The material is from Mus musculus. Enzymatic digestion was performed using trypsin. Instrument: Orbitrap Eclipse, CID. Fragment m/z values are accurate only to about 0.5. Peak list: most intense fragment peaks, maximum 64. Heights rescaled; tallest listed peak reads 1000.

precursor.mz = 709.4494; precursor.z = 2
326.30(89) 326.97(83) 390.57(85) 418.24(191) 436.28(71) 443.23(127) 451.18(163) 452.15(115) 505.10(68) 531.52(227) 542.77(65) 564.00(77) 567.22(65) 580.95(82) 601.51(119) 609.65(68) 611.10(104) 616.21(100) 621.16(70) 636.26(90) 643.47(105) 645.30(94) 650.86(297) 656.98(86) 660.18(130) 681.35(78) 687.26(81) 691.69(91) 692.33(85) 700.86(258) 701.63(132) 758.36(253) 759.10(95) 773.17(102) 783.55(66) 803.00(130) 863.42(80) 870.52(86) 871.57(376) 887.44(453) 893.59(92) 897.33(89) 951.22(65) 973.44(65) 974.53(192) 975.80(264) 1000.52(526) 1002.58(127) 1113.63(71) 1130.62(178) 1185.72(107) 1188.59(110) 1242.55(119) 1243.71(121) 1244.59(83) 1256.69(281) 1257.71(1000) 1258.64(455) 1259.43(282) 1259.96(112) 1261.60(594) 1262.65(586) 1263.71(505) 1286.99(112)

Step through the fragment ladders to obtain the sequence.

Charge 2+ and m/z 709.4494 put the neutral mass of the precursor at 1416.884 Da.

y series, reading in from the C-terminus, initial value water plus a proton (19.018):
y? 660.18: +641.16 = a stretch of undetermined residues
y? 887.44: +227.26 = possibly A + R, or L/I + N, or Q + V
y? 1000.52: +113.08 = L/I
What remains between the final y ion and the whole peptide (MH+)? 417.37 = L/I with the terminal +304.21

b series, read from the N-terminus, starting from a proton (1.007):
b1 418.24: +417.23 = L/I with the terminal +304.21
b3 645.30: +227.06 = possibly A + R, or L/I + N, or Q + V
b4 758.36: +113.06 = L/I
b5 871.57: +113.21 = L/I
b6 1002.58: +131.01 = M
b7 1130.62: +128.04 = Q
b8 1243.71: +113.09 = L/I
Gap from the last b ion to MH+ - H2O: 156.17 = R

Given the precursor mass, the b ion at 645.30 and the y ion at 887.44 break bonds that are 113.84 apart: N

The matched peptide reads (tmtpro)-LLNILMQLR and has a calculated mass of 1416.881 Da. These steps cannot tell L from I.

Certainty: 0.99
Fragment assignments: b1 418.24, b3 645.30, y5 660.18, b4 758.36, b5 871.57, y7 887.44, a6 974.53, y8 1000.52, b6 1002.58, b7-NH3 1113.63, b7 1130.62, b8 1243.71, b8 isotope 1244.59